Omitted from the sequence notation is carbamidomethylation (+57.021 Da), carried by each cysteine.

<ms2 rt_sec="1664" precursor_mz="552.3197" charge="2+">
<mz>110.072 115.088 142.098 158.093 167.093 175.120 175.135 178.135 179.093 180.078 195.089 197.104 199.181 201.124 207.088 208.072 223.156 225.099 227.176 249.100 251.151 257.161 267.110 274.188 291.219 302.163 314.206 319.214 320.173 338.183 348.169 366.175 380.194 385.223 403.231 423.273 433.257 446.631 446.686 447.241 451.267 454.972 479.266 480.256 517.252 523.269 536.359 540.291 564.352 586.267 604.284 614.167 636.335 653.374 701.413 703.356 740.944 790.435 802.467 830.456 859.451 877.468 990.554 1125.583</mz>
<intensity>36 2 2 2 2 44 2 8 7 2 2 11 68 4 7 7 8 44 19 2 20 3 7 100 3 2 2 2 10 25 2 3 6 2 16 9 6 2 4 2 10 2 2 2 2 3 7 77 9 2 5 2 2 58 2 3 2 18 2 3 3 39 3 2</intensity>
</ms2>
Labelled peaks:
* 110.072 = immonium H
* 158.093 = y_1-NH3
* 175.120 = y_1
* 197.104 = internal SH-CO
* 199.181 = a_2
* 201.124 = internal LS
* 207.088 = internal SH-H2O
* 223.156 = internal HL-CO
* 225.099 = internal SH
* 227.176 = b_2
* 249.100 = internal HE-H2O
* 251.151 = internal HL
* 257.161 = y_2-NH3
* 267.110 = internal HE
* 274.188 = y_2
* 314.206 = b_3
* 320.173 = internal LSH-H2O
* 338.183 = internal LSH
* 380.194 = internal LHE
* 385.223 = y_3-H2O
* 403.231 = y_3
* 423.273 = a_4
* 433.257 = b_4-H2O
* 451.267 = b_4
* 479.266 = internal LHEV
* 517.252 = internal HLHE
* 523.269 = y_4-NH3
* 536.359 = a_5
* 540.291 = y_4
* 564.352 = b_5
* 653.374 = y_5
* 701.413 = b_6
* 790.435 = y_6
* 830.456 = b_7
* 859.451 = y_7-H2O
* 877.468 = y_7
* 990.554 = y_8
Sequence: ILSHLHEVR
Est. probability: 99%
Modified residues: none
Elemental formula: C49H82N16O13
Theoretical neutral mass: 1102.6247 Da
Mass error: +0.1 ppm
Matched intensity: 90%
Backbone bonds with an ion: 8 of 8
Source protein: Carbonic anhydrase 14 (CA14, Q9ULX7)
Location: 177-185
Protein's organism: Homo sapiens
Order not fixed by the main ion series: none

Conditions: The sample analysed here came from Homo sapiens. These are HCD spectra.